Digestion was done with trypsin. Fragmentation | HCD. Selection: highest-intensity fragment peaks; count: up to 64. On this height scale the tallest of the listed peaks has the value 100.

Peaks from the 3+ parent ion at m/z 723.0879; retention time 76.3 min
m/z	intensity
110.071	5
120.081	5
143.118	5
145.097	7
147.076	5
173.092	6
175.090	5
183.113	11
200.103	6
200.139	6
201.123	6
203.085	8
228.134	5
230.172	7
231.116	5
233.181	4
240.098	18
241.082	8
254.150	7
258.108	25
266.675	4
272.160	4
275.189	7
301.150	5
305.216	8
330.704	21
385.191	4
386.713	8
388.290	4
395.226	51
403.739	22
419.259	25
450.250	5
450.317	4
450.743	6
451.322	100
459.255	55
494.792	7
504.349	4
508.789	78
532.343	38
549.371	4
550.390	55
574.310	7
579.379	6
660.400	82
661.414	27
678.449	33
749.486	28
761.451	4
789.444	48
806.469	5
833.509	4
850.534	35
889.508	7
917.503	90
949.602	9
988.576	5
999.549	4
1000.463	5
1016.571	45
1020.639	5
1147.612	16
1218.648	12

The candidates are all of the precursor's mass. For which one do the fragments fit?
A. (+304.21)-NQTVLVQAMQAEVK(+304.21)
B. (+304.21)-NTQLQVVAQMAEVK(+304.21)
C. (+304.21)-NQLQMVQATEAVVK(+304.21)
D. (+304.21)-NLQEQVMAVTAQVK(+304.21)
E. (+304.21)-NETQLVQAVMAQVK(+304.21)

Answer: D
In terms of matched b and y ions, the counts are 3 for A, 6 for B, 4 for C, 15 for D and 5 for E.

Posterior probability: 99%
Ions assigned: {"145.097": "internal TA-CO", "173.092": "internal TA", "175.090": "internal MA-CO", "183.113": "internal VT-H2O", "200.103": "internal AQ", "200.139": "internal QV-CO", "201.123": "internal VT", "203.085": "internal MA", "228.134": "internal QV", "231.116": "internal VM", "240.098": "internal QE-H2O", "254.150": "internal AVT-H2O", "258.108": "internal QE", "272.160": "internal AVT", "301.150": "internal TAQ", "305.216": "tag ion", "419.259": "b1", "451.322": "y1", "504.349": "a2", "532.343": "b2", "550.390": "y2", "660.400": "b3", "678.449": "y3", "749.486": "y4", "761.451": "a4", "789.444": "b4", "833.509": "y5-NH3", "850.534": "y5", "889.508": "a5", "917.503": "b5", "949.602": "y6", "988.576": "a6", "999.549": "b6-NH3", "1016.571": "b6", "1020.639": "y7", "1147.612": "b7", "1218.648": "b8"}